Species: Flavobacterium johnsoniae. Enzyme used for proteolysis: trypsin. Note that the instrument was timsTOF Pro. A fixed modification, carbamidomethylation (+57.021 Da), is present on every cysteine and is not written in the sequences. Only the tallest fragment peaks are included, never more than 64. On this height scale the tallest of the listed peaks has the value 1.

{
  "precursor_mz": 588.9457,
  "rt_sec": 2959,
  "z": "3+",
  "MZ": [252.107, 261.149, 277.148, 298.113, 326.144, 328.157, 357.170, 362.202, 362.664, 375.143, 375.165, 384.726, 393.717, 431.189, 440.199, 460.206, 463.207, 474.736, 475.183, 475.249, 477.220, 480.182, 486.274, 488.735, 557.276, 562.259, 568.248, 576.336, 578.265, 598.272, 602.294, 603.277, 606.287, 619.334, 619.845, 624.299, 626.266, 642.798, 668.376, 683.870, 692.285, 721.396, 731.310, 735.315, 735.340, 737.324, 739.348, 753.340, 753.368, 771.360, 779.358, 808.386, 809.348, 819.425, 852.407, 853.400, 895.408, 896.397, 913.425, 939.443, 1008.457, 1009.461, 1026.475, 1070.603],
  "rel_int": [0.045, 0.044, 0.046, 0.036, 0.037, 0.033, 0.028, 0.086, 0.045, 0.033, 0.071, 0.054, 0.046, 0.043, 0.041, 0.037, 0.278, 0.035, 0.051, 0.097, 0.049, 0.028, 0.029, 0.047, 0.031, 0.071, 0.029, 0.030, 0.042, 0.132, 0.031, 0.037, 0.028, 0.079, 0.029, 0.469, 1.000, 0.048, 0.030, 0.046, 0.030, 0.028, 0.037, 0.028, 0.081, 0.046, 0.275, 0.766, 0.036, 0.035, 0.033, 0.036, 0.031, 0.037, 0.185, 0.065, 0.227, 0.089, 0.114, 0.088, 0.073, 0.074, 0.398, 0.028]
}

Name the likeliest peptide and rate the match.
#1 HNPNYLSSVEFDTNK | 0.99

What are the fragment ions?
* 252.107 = b2+
* 326.144 = int NPN
* 362.202 = y3+
* 375.165 = int PNY
* 460.206 = y4-NH3+
* 463.207 = b4+
* 562.259 = b10-H2O++
* 598.272 = a5+
* 606.287 = y5-H2O+
* 624.299 = y5+
* 626.266 = b5+
* 642.798 = y11-H2O++
* 735.340 = y6-H2O+
* 739.348 = b6+
* 753.340 = y6+
* 808.386 = b7-H2O+
* 809.348 = b7-NH3+
* 852.407 = y7+
* 895.408 = b8-H2O+
* 896.397 = b8-NH3+
* 913.425 = b8+
* 939.443 = y8+
* 1008.457 = y9-H2O+
* 1009.461 = y9-NH3+
* 1026.475 = y9+